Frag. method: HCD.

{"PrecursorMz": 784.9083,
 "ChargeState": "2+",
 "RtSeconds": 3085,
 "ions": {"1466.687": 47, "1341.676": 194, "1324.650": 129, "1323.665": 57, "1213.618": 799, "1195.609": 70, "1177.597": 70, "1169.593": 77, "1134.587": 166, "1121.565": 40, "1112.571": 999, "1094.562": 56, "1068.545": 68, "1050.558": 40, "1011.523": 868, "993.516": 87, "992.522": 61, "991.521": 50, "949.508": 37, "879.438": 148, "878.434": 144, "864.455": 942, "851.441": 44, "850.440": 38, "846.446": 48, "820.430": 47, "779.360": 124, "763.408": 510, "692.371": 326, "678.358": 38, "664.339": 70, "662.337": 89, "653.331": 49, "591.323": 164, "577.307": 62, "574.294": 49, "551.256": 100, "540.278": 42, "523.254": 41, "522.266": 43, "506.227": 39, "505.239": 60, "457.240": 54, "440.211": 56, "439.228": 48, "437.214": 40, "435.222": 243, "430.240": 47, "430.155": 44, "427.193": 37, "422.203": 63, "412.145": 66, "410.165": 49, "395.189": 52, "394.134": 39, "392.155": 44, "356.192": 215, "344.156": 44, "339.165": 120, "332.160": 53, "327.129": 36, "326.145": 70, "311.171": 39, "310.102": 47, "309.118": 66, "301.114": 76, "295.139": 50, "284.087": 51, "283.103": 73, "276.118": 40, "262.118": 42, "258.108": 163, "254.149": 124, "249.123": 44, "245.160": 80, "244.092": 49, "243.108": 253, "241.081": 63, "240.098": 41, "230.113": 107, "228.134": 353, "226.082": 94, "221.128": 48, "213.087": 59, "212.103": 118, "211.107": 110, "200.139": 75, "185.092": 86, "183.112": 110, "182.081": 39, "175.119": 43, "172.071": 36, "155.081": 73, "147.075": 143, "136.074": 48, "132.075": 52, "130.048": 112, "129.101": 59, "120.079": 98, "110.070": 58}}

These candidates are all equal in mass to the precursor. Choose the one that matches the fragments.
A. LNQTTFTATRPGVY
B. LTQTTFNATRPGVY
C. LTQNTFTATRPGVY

Answer: A

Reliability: very high, 99%
Peak annotations: y10 at 1112.571 | y8 at 864.455 | y9 at 1011.523 | y11 at 1213.618 | y7 at 763.408 | b2 at 228.134 | y6 at 692.371 | NQ internal at 243.108 | y4 at 435.222 | b3 at 356.192 | y12 at 1341.676 | b10 at 1134.587 | y5 at 591.323 | y12-NH3 at 1324.650 | PGV internal at 254.149 | b3-NH3 at 339.165 | QT-H2O internal at 212.103 | b2-NH3 at 211.107 | QT internal at 230.113 | Imm-F at 120.079 | y12-H2O++ at 662.337 | y9-H2O at 993.516 | a2 at 200.139 | PG internal at 155.081 | y11-H2O at 1195.609 | NQT-H2O internal at 326.145 | y12-H2O at 1323.665 | y10-H2O at 1094.562 | b4-NH3 at 440.211 | b4 at 457.240 | y5-NH3 at 574.294 | y8-H2O at 846.446 | b4-H2O at 439.228 | Imm-Y at 136.074 | TF-CO internal at 221.128 | TATR internal at 430.240 | NQT internal at 344.156 | TF internal at 249.123 | b5-H2O at 540.278 | y1 at 182.081